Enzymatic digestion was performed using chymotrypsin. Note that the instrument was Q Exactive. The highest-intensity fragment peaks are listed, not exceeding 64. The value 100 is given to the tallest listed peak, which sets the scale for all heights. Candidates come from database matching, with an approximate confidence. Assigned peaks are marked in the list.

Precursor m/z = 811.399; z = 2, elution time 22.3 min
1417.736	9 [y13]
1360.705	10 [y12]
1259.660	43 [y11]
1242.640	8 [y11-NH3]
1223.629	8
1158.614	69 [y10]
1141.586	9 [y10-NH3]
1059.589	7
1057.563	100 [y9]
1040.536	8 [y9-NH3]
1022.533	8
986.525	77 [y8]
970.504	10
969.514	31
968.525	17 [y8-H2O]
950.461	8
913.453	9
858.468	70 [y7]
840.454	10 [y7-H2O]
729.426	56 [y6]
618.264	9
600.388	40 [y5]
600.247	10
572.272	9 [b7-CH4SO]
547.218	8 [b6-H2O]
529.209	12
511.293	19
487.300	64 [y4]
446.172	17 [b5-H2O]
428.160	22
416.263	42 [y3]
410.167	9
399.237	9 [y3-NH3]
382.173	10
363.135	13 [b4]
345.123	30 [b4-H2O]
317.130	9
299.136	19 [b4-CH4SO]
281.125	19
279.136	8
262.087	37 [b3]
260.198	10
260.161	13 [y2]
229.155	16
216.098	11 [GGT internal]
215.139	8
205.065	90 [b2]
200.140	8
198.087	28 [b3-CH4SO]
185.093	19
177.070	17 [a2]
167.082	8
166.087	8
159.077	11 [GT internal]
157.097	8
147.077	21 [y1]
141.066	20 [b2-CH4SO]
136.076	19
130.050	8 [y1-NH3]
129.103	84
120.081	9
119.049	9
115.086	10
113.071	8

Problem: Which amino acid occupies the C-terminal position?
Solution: Glutamine, Q.

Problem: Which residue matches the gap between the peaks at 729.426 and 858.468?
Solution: Gap of 129.042 observed, consistent with residue mass 129.043 for glutamate (E).

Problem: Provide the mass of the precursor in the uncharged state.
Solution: It comes to 1620.783 Da, via (m/z − 1.00728) × 2.

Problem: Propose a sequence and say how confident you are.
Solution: M(ox)GGTTTAQEEIARLQ
ID confidence: 0.99

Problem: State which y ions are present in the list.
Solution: y1, y2, y3, y4, y5, y6, y7, y8, y9, y10, y11, y12 and y13.

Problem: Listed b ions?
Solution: b2, b3 and b4.

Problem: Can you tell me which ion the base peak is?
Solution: Peak at m/z 1057.563, assigned y9: the last 9 residues (AQEEIARLQ), charge 1+.

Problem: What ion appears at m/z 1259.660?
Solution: For m/z 1259.660, the assignment is y11: the last 11 residues (TTAQEEIARLQ), charge 1+.